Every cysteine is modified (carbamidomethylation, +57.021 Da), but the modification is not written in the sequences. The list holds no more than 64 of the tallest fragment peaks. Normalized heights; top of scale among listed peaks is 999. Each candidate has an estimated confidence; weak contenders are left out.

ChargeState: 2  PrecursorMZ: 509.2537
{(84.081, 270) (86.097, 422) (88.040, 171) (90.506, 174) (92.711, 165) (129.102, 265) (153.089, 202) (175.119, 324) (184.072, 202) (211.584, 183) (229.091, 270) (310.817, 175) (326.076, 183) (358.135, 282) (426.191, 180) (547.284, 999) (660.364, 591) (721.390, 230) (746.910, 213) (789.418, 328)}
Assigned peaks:
  175.119 y1
  547.284 y5
  660.364 y6
  789.418 y7
  229.091 b2
  358.135 b3
  86.097 imm L/I
Proposed peptides:
* NNEIGEVSR: high, 95%
Modifications: none; Molecular formula: C40H68N14O17; Calculated monoisotopic mass: 1016.4887 Da; Matched intensity: 55%; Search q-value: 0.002; Measured neutral mass: 1016.493 Da; Order taken from the database: G5-S8

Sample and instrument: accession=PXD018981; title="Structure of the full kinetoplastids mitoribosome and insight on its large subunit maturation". The study covers Leishmania tarentolae and Trypanosoma cruzi cruzi. Proteins were digested with trypsin. Recorded on Q Exactive.